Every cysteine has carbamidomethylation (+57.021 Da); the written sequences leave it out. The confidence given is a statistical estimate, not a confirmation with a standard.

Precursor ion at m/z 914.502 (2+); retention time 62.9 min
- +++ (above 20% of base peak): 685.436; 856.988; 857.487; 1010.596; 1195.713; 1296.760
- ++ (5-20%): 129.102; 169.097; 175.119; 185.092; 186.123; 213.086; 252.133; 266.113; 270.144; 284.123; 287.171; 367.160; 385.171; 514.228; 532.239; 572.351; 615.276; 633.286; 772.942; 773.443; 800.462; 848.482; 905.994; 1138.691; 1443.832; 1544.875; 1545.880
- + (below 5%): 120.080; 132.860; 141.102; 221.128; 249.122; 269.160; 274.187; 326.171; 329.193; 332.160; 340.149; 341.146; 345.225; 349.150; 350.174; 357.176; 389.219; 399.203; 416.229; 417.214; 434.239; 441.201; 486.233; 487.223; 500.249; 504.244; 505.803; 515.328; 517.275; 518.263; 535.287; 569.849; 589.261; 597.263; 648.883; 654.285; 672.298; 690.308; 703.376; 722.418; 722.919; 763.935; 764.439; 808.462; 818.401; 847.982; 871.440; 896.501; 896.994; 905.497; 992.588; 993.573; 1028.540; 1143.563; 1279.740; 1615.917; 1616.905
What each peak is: y1+ +R = 175.119, y2+ +V = 274.187, y3+ +A = 345.225, y5+ +GL = 515.328, y6+ +G = 572.351, y7+ +L = 685.436, y8+ +D = 800.462, y10+ +PI = 1010.596, y10++ = 505.803, y11+ +K = 1138.691, y11++ = 569.849, y12+ +G = 1195.713, y13+ +T = 1296.760, y13++ = 648.883, y14+ +F = 1443.832, y14++ = 722.418, y15+ +T = 1544.875, y15++ = 772.942, y16+ +A = 1615.917, y16++ = 808.462, y17++ +P = 856.988, b2+ +DP = 213.086, b3+ +A = 284.123, b4+ +T = 385.171, b5+ +F = 532.239, b6+ +T = 633.286, b7+ +G = 690.308, b8+ +K = 818.401, b10+ +PI = 1028.540, b11+ +D = 1143.563, y10-H2O+ = 992.588, y10-NH3+ = 993.573, y13-NH3+ = 1279.740, y15-H2O++ = 763.935, y17-H2O++ = 847.982, b3-H2O+ = 266.113, b4-H2O+ = 367.160, b5-H2O+ = 514.228, b6-H2O+ = 615.276, b7-H2O+ = 672.298, a2+ = 185.092, a4+ = 357.176, a5+ = 504.244, parent-H2O++ = 905.497, parent-NH3++ = 905.994, internal PA-CO = 141.102, internal PA = 169.097, internal GK = 186.123, internal TF-CO = 221.128, internal TF = 249.122, internal PAT-H2O = 252.133, internal TGK-H2O = 269.160, internal PAT = 270.144, internal TGK = 287.171, internal PID = 326.171, internal PATF = 417.214, internal FTGK = 434.239, internal PATFT = 518.263, imm(F) = 120.080, y14++ isotope = 722.919, y15-H2O++ isotope = 764.439, y15++ isotope = 773.443, y17-H2O++ isotope = 848.482, y17++ isotope = 857.487, y15+ isotope = 1545.880
Potential peptides:
1) DPATFTGKPIDLGGLAVR: 0.99
Modified residues: none | Molecular formula: C82H134N22O25 | Calculated monoisotopic mass: 1826.9890 Da | Explained intensity: 90% | Backbone bonds with an ion: 15 of 17 | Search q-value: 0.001 | Precursor neutral mass: 1826.989 Da | Order not fixed by the main ion series: P9-I10, G14-L15

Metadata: Recorded for this sample: organism: Metallosphaera javensis; material: whole cells; treatment: none (host monoculture). Protein digestion was performed with trypsin. Instrument: Orbitrap Exploris 480; fragmentation: HCD.